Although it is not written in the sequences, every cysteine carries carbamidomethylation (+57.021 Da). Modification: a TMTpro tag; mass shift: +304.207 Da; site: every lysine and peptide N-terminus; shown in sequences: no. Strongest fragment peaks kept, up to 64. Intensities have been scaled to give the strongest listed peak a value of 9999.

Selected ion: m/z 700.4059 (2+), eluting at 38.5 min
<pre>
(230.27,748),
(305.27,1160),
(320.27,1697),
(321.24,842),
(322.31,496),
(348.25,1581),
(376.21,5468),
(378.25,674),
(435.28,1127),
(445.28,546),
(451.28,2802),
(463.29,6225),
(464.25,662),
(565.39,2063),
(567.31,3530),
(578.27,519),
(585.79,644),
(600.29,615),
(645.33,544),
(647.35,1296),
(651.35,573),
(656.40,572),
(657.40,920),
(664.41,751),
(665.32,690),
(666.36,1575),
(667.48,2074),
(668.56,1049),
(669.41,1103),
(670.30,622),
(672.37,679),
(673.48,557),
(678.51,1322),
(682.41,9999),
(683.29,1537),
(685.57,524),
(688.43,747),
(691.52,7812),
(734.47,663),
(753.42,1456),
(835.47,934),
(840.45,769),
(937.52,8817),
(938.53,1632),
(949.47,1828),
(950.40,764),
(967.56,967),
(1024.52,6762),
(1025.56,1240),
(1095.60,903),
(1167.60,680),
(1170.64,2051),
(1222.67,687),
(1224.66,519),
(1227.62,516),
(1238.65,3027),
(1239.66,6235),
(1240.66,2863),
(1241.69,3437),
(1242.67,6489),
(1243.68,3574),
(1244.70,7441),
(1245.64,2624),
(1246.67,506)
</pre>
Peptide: ASPSSTNK - confident, 99%
Modifications: only the fixed ones
Molecular formula: C47[13C]14H104N12[15N]4O20
Bonds covered: 7 of 7
Source protein: Zinc finger protein 608 (ZNF608, Q9ULD9)
Location: 492-499
Organism: Homo sapiens
Order not shown by the fragments: none
Matched peaks: 937.52 = y6 | 691.52 = precursor-H2O++ | 1024.52 = y7 | 463.29 = b2 | 376.21 = b1 | 451.28 = y1 | 565.39 = y2 | 949.47 = b7 | 938.53 = y6 iso1 | 348.25 = a1 | 666.36 = y3 | 753.42 = y4 | 647.35 = b4 | 1025.56 = y7 iso1 | 435.28 = a2 | 835.47 = b6 | 840.45 = y5 | 950.40 = b7 iso1 | 734.47 = b5 | 464.25 = b2 iso1 | 445.28 = b2-H2O

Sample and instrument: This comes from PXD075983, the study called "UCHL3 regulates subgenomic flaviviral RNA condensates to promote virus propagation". Sample species: Homo sapiens. Sample details: strain: HEK293; material: streptavidin pulldown of cell lysate; extract: biotinylated proteins (BASU proximity labelling, streptavidin enrichment); mixed conditions: ZIKV sfRNA-BoxB or control RNA motif, Zika virus or mock infection. enzyme=trypsin. Instrument used: Q Exactive HF. Fragmentation used: CID. Fragments were measured at unit resolution, so match them within 0.5 m/z.